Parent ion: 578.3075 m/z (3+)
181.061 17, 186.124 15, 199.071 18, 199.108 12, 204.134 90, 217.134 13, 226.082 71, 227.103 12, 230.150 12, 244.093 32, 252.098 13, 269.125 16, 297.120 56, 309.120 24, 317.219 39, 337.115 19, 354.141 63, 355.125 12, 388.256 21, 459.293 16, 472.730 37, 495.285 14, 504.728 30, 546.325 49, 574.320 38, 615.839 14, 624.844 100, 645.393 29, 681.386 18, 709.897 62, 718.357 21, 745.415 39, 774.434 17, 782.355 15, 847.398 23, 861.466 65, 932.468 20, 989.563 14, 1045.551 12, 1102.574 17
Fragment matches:
  204.134 y2 +GK
  317.219 y3 +I
  388.256 y4 +A
  459.293 y5 +A
  230.150 y5++
  546.325 y6 +S
  645.393 y7 +V
  774.434 y8 +E
  861.466 y9 +S
  989.563 y10 +K
  495.285 y10++
  574.320 y12++ +GT
  624.844 y13++ +T
  681.386 y14++ +L
  709.897 y15++ +G
  745.415 y16++ +A
  244.093 b2 +EN
  186.124 y2-H2O
  615.839 y13-H2O++
  226.082 b2-H2O
  297.120 b3-H2O
  354.141 b4-H2O
  355.125 b4-NH3
Suggested sequence: ENAGLTGTKSEVSAAIGK
Confidence in the match: 0.99
Modified residues: none; Chemical formula: C72H125N21O28; Error: +0.2 ppm; Share of listed intensity explained: 73%; Bond coverage: 14 of 17; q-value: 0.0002; Taxon: Chlorobaculum tepidum; Observed mass: 1731.901 Da

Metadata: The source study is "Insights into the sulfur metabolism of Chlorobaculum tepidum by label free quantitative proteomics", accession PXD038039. Sampled organism(s): Chlorobaculum tepidum TLS. Conditions of this sample: material: extracellular sulfur globules; time: 40 hours post incubation. Digestion protease: trypsin. MS/MS fragmentation: HCD.